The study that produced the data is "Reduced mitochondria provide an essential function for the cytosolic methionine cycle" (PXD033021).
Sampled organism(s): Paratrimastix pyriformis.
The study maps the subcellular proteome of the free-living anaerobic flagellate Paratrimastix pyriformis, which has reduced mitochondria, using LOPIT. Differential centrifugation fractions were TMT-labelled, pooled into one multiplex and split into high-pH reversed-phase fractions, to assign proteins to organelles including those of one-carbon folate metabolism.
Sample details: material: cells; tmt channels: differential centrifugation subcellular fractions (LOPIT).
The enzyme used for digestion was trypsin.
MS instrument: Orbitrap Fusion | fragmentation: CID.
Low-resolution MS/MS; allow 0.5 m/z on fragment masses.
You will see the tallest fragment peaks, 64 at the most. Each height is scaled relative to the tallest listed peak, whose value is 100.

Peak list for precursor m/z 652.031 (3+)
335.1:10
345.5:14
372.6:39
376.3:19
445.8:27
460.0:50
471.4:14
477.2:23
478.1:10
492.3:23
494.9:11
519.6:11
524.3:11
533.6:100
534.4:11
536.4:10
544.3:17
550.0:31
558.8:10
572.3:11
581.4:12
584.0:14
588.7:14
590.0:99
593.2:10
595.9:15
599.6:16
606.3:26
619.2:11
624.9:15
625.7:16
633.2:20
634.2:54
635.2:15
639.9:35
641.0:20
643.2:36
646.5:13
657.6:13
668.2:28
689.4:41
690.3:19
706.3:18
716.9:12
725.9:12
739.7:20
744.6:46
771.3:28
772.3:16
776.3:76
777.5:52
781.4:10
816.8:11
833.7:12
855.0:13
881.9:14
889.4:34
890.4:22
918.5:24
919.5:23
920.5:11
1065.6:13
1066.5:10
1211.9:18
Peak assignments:
y5: 689.4
y6 +S: 776.3
y7 +I: 889.4
b4: 544.3
b6 +LN: 771.3
b7 +F: 918.5
b7 2+: 460.0
b8 +F: 1065.6
b8 2+: 533.6
b9 2+ +I: 590.0
b10 2+ +S: 633.2
b13 2+ +PW[+3.9949]L: 833.7
b8-H2O 2+: 524.3
y5 13C: 690.3
b6 13C: 772.3
b8 13C: 1066.5
Suggested sequence: [+229.1629]-AGSVLNFFISPW[+3.9949]LNR (85%)
Modified residues: a TMT 6/10/11-plex tag on the N-terminus and oxidation to kynurenine on W12; Explained intensity: 38%; Backbone bonds with an ion: 7 of 14; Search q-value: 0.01; Observed mass: 1953.071 Da